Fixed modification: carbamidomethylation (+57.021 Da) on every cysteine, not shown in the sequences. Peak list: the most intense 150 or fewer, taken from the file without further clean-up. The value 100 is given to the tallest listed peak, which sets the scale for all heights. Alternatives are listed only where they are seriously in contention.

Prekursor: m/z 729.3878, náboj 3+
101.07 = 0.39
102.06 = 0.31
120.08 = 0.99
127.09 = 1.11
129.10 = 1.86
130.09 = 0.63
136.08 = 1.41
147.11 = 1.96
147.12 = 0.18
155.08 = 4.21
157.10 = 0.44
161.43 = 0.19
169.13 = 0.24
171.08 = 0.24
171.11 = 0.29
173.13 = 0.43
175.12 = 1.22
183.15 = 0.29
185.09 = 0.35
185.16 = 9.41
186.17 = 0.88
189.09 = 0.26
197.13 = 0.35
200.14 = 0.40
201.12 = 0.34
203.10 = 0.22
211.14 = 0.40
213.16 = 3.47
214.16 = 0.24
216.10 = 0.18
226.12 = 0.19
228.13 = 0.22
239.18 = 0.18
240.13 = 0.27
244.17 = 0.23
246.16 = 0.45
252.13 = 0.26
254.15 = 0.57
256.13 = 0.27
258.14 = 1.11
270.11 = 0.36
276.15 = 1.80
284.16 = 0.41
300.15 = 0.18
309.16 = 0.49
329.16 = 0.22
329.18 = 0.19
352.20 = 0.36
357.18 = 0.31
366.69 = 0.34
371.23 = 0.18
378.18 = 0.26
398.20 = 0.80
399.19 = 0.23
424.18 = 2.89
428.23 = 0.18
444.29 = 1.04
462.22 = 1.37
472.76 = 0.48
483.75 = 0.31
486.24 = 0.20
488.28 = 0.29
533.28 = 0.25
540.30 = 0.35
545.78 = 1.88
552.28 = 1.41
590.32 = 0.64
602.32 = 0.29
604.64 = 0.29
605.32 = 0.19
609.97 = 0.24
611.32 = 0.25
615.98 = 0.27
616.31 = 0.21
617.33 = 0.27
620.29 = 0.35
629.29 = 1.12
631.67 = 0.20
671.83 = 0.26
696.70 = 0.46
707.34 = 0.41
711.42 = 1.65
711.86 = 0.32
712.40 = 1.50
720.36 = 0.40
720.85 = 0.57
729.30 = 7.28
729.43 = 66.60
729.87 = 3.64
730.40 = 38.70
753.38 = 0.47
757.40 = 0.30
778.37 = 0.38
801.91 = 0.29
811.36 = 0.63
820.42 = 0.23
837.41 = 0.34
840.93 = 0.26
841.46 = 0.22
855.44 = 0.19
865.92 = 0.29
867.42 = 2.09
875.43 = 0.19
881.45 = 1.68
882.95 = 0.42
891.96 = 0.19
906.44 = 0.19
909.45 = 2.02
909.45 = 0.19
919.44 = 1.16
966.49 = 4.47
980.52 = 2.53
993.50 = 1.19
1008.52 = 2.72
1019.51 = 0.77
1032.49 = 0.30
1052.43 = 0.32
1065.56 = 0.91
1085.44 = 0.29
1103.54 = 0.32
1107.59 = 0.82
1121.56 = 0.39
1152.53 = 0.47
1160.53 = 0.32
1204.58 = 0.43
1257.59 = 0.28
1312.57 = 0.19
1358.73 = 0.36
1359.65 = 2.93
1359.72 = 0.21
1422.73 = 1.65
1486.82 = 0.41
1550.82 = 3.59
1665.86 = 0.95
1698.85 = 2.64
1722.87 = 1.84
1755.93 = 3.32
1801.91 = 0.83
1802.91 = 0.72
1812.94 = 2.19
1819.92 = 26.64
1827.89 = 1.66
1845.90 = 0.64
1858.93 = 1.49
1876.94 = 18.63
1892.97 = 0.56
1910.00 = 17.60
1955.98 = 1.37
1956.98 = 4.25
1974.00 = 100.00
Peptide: VIPGPGDKPM(ox)IVVNYKGEEK [very strong]
Chemical formula: C98H160N24O30S; Error: -1.7 ppm; Explained intensity: 59%; Backbone bonds with an ion: 17 of 19; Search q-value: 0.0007; Residues whose order the peaks leave open: V1-I2, P9-M10
Assigned peaks:
m/z 102.06: imm E
m/z 127.09: int PG-CO
m/z 129.10: y1-H2O+
m/z 130.09: y1-NH3+
m/z 136.08: imm Y
m/z 147.11: y1+
m/z 155.08: int PG
m/z 183.15: int IP-CO
m/z 185.16: a2+
m/z 186.17: a2+ isotope
m/z 203.10: y3++
m/z 211.14: int IP
m/z 213.16: b2+
m/z 214.16: b2+ isotope
m/z 252.13: int PGP
m/z 258.14: y2-H2O+
m/z 270.11: int PGD
m/z 276.15: y2+
m/z 309.16: int PGPG
m/z 398.20: int PGDK
m/z 424.18: int PGPGD
m/z 462.22: y4+
m/z 483.75: y8++
m/z 533.28: y9++
m/z 552.28: int PGPGDK
m/z 590.32: y5+
m/z 602.32: b12-NH3++
m/z 753.38: y6+
m/z 867.42: y7+
m/z 966.49: y8+
m/z 980.52: a10+
m/z 1008.52: b10+
m/z 1065.56: y9+
m/z 1358.73: y12-CH4SO+
m/z 1422.73: y12+
m/z 1486.82: y13-CH4SO+
m/z 1550.82: y13+
m/z 1665.86: y14+
m/z 1722.87: y15+
m/z 1755.93: y16-CH4SO+
m/z 1801.91: y16-H2O+
m/z 1802.91: y16-H2O+ isotope
m/z 1812.94: y17-CH4SO+
m/z 1819.92: y16+
m/z 1858.93: y17-H2O+
m/z 1876.94: y17+
m/z 1910.00: y18-CH4SO+
m/z 1955.98: y18-H2O+
m/z 1956.98: y18-NH3+
m/z 1974.00: y18+

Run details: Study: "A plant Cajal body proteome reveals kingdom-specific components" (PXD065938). Sample species: Nicotiana benthamiana. Recorded for this sample: material: leaf nuclear fractions and isolated Cajal bodies; extract: fluorescence-activated sorted nuclei and particles, crosslink reversed; method: label-free, Orbitrap Exploris 480, top20 HCD; pooled peak list. Digest: trypsin. Peaks come from MaxQuant's processed lists, in which most multiply charged fragments are given as 1+.